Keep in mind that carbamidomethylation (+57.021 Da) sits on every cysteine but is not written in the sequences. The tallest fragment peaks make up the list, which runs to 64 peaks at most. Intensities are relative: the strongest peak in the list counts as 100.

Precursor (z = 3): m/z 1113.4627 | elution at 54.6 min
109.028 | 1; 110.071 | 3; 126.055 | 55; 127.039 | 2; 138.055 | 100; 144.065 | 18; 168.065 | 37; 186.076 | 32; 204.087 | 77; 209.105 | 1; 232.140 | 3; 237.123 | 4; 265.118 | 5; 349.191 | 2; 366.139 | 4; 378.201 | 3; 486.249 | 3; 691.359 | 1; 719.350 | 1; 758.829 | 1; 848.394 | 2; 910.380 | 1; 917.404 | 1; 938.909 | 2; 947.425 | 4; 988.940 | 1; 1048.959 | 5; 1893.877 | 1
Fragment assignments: 349.19 -> y3+, 486.25 -> y4+, 758.83 -> y13++, 265.12 -> b2+, 378.20 -> b3+, 719.35 -> b6+, 848.39 -> b7+, 237.12 -> a2+, 691.36 -> a6+, 138.06 -> ox HexNAc fragment, 144.07 -> ox HexNAc fragment, 168.07 -> ox HexNAc-2H2O, 186.08 -> ox HexNAc-H2O, 204.09 -> ox HexNAc, 366.14 -> ox HexHexNAc, 947.43 -> Y0++, 1048.96 -> Y1++, 209.11 -> int. HA, 110.07 -> immonium H
Top hit: TYLFGHEENSTEHAMK plus an N-glycan near 1445 Da; its composition is open
Match probability: 0.90
Neutral mass: 3337.366 Da

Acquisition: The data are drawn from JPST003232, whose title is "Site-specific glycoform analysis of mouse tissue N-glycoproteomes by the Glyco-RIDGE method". The sample derives from Mus musculus. The sample: material: testis. Proteins were proteolysed with trypsin. The peptides were measured on LTQ Orbitrap Velos.